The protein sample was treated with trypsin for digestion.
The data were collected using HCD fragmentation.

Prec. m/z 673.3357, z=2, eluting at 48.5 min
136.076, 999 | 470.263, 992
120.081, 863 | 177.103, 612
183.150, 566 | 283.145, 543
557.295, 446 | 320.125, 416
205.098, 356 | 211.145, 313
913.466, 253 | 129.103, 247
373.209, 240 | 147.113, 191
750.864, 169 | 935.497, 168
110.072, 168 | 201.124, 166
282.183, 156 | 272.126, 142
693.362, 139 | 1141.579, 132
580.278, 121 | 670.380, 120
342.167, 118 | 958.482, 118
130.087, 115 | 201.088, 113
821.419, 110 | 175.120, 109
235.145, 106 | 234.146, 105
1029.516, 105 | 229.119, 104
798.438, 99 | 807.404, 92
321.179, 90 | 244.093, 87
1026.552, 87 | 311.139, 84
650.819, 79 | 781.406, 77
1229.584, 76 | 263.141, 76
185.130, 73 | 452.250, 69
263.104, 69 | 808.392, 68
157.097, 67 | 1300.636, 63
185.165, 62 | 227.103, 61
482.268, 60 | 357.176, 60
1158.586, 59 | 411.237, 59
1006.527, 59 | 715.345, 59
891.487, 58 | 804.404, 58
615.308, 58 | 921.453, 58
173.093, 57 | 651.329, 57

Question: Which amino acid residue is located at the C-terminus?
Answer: Lysine, symbol K.

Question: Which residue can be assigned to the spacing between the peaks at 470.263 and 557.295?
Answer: Gap 87.032: serine (S), residue mass 87.032.

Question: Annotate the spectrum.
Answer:
147.113: y1
373.209: y3
470.263: y4
557.295: y5
670.380: y6
798.438: y7
913.466: y8
1026.552: y9
1141.579: y10
205.098: b2
320.125: b3
129.103: y1-H2O
130.087: y1-NH3
452.250: y4-H2O
781.406: y7-NH3
177.103: a2
201.124: internal-IS
227.103: internal-PE
229.119: internal-DL
244.093: internal-DQ
263.104: internal-FD
357.176: internal-LDQ
120.081: F immonium

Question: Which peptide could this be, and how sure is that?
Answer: GFDLDQISPPEK [99%]

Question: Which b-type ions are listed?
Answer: b2 and b3.

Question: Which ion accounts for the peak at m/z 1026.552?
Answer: That's y9 at m/z 1026.552, in other words the last 9 residues (LDQISPPEK), charge 1+.

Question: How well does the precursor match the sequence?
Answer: Error in ppm: +0.5 (calculated m/z 673.3353).

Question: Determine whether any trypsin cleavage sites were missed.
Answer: Zero.